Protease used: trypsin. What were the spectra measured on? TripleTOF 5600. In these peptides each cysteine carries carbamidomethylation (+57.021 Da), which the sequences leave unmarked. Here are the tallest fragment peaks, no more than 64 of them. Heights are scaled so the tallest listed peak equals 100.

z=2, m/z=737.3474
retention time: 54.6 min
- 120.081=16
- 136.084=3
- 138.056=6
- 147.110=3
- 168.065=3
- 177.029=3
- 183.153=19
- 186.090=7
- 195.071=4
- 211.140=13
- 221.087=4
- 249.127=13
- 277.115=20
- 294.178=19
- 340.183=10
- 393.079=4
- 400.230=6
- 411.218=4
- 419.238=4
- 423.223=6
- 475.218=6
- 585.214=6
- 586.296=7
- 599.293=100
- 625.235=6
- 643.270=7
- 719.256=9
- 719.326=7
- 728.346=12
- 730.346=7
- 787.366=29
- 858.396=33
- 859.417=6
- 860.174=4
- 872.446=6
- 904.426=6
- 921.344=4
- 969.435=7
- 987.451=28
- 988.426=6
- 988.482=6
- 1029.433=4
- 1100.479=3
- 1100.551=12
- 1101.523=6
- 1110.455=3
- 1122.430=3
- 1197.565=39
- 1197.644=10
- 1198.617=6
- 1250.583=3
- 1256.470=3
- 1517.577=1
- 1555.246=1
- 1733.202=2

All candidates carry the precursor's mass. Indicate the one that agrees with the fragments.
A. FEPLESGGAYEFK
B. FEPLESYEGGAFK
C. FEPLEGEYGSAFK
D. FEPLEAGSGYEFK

Best fit: D
Series b and y, matched ions: 8 for A, 6 for B, 6 for C and 10 for D.

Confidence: secure
Identified fragments:
120.081  Imm-F
249.127  a2
277.115  b2
294.178  y2
423.223  y3
586.296  y4
599.293  y11²⁺
728.346  precursor-H2O²⁺
730.346  y6
787.366  y7
858.396  y8
969.435  y9-H2O
987.451  y9
1197.565  y11